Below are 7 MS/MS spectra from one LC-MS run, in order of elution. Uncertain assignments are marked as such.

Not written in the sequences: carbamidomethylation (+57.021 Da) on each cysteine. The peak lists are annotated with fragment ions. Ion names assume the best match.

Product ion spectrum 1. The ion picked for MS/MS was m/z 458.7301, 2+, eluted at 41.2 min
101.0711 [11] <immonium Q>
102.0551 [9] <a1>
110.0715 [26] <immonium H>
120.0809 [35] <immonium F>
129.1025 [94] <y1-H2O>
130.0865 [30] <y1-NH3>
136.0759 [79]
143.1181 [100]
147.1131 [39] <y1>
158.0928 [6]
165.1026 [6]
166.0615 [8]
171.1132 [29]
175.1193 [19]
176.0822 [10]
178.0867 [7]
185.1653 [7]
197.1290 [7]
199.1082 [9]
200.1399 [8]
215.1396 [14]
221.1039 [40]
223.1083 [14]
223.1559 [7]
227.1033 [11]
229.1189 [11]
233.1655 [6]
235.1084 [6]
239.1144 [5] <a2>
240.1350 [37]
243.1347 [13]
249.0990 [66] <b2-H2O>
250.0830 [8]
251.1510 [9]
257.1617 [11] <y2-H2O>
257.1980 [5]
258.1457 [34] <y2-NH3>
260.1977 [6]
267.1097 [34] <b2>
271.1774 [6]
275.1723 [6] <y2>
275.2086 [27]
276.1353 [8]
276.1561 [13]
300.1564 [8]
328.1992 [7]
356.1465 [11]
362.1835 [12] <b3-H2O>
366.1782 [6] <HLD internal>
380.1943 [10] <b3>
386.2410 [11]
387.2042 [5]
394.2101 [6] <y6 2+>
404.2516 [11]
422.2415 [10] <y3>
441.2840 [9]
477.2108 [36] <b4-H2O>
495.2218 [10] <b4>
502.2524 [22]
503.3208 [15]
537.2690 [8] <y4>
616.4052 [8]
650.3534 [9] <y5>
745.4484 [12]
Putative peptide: EHLDFQK - 0.99
Explained intensity: 44%

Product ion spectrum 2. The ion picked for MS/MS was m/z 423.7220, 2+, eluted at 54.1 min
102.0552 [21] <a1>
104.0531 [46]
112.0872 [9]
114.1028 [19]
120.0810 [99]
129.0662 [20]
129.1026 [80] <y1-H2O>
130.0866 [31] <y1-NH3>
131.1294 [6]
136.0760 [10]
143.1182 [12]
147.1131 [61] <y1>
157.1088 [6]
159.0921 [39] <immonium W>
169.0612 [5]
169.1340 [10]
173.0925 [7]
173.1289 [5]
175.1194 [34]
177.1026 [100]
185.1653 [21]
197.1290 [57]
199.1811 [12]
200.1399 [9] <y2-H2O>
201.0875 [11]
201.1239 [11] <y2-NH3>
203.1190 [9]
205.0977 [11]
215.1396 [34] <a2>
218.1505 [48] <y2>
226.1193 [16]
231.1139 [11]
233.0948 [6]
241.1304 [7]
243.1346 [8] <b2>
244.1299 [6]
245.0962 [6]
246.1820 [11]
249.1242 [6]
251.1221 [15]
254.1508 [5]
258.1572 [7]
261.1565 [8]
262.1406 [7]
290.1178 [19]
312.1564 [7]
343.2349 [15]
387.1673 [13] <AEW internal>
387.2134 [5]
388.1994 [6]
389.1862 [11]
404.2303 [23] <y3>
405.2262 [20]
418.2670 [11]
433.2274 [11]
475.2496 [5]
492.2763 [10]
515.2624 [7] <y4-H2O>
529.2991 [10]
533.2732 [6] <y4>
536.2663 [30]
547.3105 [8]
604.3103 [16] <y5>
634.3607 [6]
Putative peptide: EIAEWAK - 0.98
Explained intensity: 34%

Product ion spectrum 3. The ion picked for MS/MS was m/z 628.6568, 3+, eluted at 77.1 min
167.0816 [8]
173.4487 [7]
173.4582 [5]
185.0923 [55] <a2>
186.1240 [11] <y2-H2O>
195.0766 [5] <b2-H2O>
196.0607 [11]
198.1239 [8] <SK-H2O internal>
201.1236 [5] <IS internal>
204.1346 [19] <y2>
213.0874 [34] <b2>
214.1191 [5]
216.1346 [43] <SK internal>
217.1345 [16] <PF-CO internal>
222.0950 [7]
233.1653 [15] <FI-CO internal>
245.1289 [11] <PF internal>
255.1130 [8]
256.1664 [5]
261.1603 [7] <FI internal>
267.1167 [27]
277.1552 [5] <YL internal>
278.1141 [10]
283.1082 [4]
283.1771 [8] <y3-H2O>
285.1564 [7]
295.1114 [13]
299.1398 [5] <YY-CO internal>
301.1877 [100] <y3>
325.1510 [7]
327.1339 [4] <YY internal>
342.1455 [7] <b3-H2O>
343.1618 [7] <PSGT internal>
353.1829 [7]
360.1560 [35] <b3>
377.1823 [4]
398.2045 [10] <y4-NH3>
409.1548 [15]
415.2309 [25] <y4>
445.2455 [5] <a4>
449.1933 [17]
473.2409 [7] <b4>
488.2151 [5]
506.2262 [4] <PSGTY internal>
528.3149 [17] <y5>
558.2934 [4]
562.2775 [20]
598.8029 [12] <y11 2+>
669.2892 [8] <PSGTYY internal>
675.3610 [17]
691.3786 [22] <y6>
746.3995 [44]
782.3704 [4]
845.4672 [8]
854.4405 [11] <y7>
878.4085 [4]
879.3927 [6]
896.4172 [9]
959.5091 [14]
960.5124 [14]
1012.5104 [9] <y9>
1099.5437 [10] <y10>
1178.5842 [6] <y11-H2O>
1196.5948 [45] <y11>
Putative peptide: DPFISKPSGTYYLNPGK - 0.99
Explained intensity: 65%
Probably co-isolated: MYNVAIIGCGR [z=2] - 295.11: b2, 409.15: b3, 449.19: y4, 562.28: y5, 675.36: y6, 746.40: y7, 845.47: y8, 959.51: y9

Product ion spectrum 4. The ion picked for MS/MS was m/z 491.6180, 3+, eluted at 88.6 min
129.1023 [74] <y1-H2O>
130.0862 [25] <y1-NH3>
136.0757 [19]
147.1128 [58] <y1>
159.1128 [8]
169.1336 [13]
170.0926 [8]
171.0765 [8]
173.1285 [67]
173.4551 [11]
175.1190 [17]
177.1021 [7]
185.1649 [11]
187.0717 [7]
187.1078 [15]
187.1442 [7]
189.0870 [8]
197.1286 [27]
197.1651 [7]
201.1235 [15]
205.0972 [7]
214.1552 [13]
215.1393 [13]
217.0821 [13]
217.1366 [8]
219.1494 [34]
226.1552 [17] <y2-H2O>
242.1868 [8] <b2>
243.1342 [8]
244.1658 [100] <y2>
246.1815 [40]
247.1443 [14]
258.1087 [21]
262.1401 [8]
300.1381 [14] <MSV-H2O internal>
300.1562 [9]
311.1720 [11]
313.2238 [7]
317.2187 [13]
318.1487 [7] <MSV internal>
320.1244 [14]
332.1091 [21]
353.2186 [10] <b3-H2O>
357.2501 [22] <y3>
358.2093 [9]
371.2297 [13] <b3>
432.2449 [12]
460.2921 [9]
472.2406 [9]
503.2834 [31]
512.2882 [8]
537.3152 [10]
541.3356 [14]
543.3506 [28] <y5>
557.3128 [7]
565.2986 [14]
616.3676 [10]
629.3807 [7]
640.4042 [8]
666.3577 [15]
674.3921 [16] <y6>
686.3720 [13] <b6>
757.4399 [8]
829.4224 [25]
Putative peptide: IKESVELMSVLPK - 0.99
Explained intensity: 36%

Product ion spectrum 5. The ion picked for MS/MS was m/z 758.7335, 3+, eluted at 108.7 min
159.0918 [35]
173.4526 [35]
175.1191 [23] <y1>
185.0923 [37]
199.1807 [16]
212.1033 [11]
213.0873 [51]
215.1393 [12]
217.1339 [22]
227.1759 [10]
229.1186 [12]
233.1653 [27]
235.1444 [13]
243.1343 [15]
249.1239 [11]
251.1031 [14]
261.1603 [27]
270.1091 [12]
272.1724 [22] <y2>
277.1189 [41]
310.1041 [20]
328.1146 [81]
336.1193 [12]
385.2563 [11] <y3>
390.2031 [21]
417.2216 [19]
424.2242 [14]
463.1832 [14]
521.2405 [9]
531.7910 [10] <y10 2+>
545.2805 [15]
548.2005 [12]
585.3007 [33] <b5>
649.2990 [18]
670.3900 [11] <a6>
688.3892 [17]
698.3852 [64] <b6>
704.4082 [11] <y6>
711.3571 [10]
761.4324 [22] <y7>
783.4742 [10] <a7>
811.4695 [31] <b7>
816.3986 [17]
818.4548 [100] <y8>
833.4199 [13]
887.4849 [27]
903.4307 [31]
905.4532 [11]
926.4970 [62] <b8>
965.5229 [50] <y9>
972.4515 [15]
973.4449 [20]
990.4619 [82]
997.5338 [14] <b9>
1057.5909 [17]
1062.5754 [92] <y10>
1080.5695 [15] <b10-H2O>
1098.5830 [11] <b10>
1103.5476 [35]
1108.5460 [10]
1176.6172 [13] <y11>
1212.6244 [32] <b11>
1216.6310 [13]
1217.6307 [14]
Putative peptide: DRDVVLIDATNPFGGGYVLPR - 0.99
Explained intensity: 40%

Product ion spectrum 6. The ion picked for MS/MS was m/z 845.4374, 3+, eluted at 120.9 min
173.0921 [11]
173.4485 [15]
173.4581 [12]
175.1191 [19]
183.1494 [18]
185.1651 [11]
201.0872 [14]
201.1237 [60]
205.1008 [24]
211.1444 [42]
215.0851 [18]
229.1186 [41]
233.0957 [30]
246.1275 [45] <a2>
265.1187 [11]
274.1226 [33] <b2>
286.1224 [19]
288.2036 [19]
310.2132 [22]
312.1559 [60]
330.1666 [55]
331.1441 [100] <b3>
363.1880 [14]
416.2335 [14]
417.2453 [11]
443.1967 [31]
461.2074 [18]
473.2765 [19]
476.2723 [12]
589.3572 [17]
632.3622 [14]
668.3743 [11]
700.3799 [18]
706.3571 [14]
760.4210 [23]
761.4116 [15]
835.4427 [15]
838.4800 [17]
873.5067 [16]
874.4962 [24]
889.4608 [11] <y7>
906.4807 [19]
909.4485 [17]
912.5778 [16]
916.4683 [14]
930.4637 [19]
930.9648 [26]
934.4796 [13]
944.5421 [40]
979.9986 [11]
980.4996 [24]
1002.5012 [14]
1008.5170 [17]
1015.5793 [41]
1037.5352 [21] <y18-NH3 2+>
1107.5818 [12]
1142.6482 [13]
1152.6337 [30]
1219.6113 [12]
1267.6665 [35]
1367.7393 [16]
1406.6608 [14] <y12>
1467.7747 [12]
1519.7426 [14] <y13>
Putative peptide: CLGIPLVYVLNCSGVKLDEQEK - 0.60; else something unlisted - 0.40

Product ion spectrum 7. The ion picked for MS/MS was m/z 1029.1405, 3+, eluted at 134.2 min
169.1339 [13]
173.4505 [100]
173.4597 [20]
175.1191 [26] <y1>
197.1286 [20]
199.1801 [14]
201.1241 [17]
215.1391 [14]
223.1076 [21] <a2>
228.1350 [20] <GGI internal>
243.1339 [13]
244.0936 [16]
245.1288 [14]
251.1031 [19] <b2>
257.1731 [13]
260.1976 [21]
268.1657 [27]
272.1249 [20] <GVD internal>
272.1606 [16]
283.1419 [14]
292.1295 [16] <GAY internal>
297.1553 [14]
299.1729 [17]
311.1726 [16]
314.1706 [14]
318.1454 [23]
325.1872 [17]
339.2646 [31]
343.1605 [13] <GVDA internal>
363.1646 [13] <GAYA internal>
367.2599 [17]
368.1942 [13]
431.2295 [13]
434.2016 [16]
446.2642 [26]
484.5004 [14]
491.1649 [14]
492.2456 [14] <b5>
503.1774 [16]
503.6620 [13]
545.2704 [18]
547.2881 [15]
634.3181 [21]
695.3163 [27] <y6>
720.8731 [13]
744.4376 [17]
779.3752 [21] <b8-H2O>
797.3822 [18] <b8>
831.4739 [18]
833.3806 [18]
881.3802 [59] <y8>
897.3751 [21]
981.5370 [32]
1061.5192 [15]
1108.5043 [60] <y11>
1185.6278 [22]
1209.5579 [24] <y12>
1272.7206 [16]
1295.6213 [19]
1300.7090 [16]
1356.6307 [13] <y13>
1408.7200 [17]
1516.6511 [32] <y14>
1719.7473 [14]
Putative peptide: SYIGAYAAIM(ox)GGVDAICFTGGIGENSSMTR - 0.90
Explained intensity: 32%

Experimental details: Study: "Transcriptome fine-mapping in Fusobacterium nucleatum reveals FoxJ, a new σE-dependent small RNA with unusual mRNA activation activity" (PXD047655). The analysed material came from Fusobacterium nucleatum subsp. nucleatum ATCC 23726. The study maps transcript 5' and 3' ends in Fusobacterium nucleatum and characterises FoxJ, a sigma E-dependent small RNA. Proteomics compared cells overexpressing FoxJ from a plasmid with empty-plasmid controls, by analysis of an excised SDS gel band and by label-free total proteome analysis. Conditions of this sample: strain: ATCC 23726; material: cells; genome: NZ_CP028109.1. The digesting enzyme was trypsin. The peptide ions were fragmented by HCD; the mass spectrometer was Orbitrap Fusion.